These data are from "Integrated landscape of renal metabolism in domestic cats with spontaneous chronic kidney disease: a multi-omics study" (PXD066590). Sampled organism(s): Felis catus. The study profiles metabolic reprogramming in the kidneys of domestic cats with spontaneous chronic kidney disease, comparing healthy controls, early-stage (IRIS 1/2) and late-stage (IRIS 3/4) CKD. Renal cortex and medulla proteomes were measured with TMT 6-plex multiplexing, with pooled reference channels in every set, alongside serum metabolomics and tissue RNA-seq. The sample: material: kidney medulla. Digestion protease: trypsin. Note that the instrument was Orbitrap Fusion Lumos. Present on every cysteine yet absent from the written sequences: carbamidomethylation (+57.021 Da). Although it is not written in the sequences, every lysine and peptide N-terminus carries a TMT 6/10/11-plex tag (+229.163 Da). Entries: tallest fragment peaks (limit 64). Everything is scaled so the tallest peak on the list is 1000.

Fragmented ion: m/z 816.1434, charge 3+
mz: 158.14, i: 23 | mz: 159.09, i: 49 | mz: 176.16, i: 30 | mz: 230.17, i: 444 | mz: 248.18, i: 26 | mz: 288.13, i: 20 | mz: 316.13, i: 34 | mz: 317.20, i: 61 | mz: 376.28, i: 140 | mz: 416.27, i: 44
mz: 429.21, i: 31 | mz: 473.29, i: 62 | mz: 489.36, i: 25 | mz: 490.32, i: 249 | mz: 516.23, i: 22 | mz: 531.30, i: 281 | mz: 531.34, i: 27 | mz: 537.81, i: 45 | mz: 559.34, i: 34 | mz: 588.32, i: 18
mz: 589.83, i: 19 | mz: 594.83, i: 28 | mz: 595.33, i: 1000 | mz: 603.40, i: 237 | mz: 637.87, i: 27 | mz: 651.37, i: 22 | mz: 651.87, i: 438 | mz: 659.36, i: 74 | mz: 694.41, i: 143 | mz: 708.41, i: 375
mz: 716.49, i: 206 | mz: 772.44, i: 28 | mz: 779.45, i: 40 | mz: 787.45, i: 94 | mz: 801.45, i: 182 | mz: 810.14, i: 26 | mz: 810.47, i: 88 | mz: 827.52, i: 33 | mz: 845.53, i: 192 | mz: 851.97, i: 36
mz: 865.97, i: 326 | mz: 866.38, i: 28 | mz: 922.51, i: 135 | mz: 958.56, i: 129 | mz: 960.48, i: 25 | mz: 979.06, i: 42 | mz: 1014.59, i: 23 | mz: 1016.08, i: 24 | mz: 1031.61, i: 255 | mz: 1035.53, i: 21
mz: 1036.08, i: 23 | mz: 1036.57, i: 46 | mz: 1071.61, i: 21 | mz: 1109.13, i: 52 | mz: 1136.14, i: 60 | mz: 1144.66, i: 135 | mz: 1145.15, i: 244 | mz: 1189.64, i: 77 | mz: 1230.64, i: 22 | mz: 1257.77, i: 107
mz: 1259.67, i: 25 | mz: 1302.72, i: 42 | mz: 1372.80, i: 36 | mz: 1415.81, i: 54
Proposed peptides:
#1 SVDGKEDLIWELLNK [99%]
PTMs: only the fixed ones
Monoisotopic mass: 2445.4088 Da
Precursor error: -0.2 ppm
Bond coverage: 14 of 14
Source protein: Lactotransferrin (LTF, A0ABI7ZHK1)
Residues: 278-292
Protein's organism: Felis catus
Measured neutral mass: 2445.408 Da
Peak assignments:
immonium W 159.09
whole tag 230.17
WE-CO internal 288.13
WE internal 316.13
b1 317.20
y1 376.28
b2 416.27
IWE internal 429.21
b5^2 473.29
y2 490.32
b3 531.30
b6^2 537.81
b4 588.32
b7^2 595.33
y3 603.40
b8^2 651.87
DGKE internal 659.36
b9^2 708.41
y4 716.49
b10^2 801.45
precursor-H2O^3 810.14
precursor-NH3^3 810.47
y5-H2O 827.52
y5 845.53
b11^2 865.97
b12^2 922.51
y12^2 958.56
b13^2 979.06
y6-NH3 1014.59
y13^2 1016.08
y6 1031.61
b14^2 1036.08
b14^2 13C 1036.57
b7 1189.64
y8 1257.77
b8 1302.72
y9 1372.80
b9 1415.81